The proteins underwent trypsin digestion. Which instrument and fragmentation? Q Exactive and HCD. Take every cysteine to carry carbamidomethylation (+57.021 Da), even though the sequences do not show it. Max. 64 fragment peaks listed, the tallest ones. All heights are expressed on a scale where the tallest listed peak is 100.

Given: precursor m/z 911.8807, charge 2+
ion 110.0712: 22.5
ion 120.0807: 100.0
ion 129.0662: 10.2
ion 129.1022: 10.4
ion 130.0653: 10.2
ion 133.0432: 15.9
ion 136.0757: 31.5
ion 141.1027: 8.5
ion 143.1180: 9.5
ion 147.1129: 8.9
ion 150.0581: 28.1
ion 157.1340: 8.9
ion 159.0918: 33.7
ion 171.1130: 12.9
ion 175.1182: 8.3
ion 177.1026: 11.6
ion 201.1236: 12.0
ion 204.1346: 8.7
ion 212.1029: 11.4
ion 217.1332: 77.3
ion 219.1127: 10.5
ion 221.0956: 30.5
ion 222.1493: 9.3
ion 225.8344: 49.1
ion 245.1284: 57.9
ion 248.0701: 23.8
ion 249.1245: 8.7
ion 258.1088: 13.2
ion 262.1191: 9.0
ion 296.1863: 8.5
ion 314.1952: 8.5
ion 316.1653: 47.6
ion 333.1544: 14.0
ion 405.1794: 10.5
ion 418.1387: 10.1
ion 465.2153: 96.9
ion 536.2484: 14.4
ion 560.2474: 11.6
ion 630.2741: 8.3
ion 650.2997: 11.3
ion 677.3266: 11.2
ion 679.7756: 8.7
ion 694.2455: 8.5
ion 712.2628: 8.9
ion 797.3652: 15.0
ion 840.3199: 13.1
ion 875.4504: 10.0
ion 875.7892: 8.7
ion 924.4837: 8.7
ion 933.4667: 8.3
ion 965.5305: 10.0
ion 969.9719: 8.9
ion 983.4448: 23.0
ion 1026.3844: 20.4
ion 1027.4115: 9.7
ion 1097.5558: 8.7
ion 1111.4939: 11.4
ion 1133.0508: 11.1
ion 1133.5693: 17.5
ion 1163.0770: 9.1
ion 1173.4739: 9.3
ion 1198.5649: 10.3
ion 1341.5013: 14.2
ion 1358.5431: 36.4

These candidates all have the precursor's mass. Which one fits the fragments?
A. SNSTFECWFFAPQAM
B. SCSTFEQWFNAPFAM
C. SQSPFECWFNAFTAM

Answer: B

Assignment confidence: 99%
Interpreted peaks: 150.0581 is y1 | 221.0956 is y2 | 465.2153 is y4 | 536.2484 is y5 | 650.2997 is y6 | 797.3652 is y7 | 983.4448 is y8 | 1111.4939 is y9 | 248.0701 is b2 | 712.2628 is b6 | 840.3199 is b7 | 1026.3844 is b8 | 1173.4739 is b9 | 1358.5431 is b11 | 418.1387 is b4-H2O | 694.2455 is b6-H2O | 1341.5013 is b11-NH3 | 217.1332 is int(PF-CO) | 219.1127 is int(FA) | 245.1284 is int(PF) | 249.1245 is int(TF) | 258.1088 is int(EQ) | 262.1191 is int(FN) | 316.1653 is int(APF) | 333.1544 is int(FNA) | 405.1794 is int(FEQ) | 120.0807 is imm. F | 133.0432 is imm. C(cam) | 159.0918 is imm. W